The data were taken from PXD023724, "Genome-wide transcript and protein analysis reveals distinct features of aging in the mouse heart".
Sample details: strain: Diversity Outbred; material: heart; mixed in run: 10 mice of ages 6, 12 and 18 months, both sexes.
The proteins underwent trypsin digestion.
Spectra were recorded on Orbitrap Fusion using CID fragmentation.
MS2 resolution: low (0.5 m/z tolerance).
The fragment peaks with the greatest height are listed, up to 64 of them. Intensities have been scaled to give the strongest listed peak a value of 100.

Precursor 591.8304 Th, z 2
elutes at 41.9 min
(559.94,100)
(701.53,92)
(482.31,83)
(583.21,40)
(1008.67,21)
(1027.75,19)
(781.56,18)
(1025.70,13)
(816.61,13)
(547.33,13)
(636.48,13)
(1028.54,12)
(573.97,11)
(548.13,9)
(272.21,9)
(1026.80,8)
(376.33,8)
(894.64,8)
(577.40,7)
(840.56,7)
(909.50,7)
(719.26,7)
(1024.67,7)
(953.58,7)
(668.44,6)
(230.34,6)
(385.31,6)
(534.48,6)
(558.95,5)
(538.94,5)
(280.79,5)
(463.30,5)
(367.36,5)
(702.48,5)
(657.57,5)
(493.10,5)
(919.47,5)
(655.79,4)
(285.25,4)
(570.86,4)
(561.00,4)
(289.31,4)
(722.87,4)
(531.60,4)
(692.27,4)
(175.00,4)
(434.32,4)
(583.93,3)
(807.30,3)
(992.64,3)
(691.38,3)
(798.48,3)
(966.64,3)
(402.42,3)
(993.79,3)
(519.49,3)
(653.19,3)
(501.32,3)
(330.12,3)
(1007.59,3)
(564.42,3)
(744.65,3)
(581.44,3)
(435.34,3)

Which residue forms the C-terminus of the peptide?
Residue: arginine (R).

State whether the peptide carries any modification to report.
Yes, the peptide carries a TMT 6/10/11-plex tag on the N-terminus.

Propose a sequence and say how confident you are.
[TMT6plex]-HDWIINR (0.99)

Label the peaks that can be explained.
y2-NH3 272.21
y2 289.31
b1 367.36
y3-NH3 385.31
y3 402.42
b2 482.31
precursor-H2O++ 583.21
b3 668.44
y5 701.53
y5 isotope 702.48
b4 781.56
y6-H2O 798.48
y6 816.61
b5 894.64
b6 1008.67

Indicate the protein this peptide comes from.
Holocytochrome c-type synthase (Hccs, P53702), residues 215 to 221.

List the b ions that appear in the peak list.
b1, b2, b3, b4, b5 and b6.

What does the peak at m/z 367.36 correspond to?
The identity of the m/z 367.36 peak is b1: the first residue (H), charge 1+.

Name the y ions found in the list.
y2, y3, y5 and y6.